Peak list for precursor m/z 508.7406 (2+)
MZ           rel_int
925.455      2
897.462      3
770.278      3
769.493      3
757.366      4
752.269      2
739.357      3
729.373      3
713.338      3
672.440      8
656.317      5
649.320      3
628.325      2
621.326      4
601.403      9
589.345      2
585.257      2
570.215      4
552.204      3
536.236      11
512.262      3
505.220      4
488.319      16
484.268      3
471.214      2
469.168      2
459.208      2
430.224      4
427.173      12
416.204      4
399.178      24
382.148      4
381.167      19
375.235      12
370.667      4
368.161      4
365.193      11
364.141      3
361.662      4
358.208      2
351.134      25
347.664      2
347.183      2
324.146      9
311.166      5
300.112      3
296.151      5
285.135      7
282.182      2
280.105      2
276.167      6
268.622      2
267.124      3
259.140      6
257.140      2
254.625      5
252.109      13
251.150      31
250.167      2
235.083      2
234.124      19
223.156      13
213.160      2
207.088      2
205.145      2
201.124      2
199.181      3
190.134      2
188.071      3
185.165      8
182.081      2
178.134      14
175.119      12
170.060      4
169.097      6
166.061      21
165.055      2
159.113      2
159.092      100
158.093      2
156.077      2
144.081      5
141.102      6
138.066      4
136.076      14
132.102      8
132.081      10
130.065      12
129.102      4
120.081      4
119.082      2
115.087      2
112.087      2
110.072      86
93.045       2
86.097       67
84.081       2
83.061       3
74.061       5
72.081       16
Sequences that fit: unknown

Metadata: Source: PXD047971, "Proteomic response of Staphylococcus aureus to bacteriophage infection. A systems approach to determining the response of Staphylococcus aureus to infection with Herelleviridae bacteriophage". The sample was sourced from Staphylococcus aureus. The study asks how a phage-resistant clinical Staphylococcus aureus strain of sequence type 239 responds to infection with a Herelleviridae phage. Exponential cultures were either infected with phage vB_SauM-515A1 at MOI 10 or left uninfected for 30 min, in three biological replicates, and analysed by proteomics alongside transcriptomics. The sample: strain: SA191REV (sequence type 239); material: cells; medium: LB. Enzymatic digestion was performed using trypsin. Instrument for these spectra: Q Exactive HF.